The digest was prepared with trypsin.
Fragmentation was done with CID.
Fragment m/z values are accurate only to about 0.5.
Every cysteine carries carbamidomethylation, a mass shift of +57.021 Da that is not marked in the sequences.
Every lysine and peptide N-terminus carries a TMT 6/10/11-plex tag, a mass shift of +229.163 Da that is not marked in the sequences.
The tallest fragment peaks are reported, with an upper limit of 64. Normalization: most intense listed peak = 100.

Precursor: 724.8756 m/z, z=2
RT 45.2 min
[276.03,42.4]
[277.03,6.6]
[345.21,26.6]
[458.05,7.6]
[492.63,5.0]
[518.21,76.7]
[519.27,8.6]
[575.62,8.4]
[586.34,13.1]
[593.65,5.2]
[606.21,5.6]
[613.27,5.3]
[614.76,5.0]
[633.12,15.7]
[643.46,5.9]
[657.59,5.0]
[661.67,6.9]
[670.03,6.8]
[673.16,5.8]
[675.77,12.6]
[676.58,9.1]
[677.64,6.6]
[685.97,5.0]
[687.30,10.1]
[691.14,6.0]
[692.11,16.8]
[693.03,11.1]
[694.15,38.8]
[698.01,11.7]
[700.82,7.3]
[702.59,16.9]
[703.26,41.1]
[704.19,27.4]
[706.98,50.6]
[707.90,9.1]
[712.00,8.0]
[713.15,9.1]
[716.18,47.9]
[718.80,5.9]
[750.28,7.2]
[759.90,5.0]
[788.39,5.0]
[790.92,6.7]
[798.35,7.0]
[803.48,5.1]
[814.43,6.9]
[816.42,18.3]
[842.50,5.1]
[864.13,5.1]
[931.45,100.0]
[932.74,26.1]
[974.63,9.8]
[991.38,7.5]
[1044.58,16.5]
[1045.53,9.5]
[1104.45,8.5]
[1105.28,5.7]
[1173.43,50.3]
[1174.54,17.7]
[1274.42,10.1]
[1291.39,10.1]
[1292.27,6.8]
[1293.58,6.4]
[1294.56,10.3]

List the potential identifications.
- DIQTEDIETR | near certain

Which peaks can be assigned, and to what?
276.03 [y2] | 345.21 [b1] | 458.05 [b2] | 518.21 [y4] | 519.27 [y4 iso1] | 586.34 [b3] | 633.12 [y5] | 687.30 [b4] | 716.18 [precursor-H2O++] | 788.39 [a5] | 798.35 [b5-H2O] | 816.42 [b5] | 931.45 [b6] | 991.38 [y8] | 1044.58 [b7] | 1045.53 [b7 iso1] | 1104.45 [y9] | 1105.28 [y9 iso1] | 1173.43 [b8] | 1174.54 [b8 iso1] | 1274.42 [b9]

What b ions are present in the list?
b1, b2, b3, b4, b5, b6, b7, b8 and b9.

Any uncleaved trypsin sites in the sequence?
No, none.

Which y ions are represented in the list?
y2, y4, y5, y8 and y9.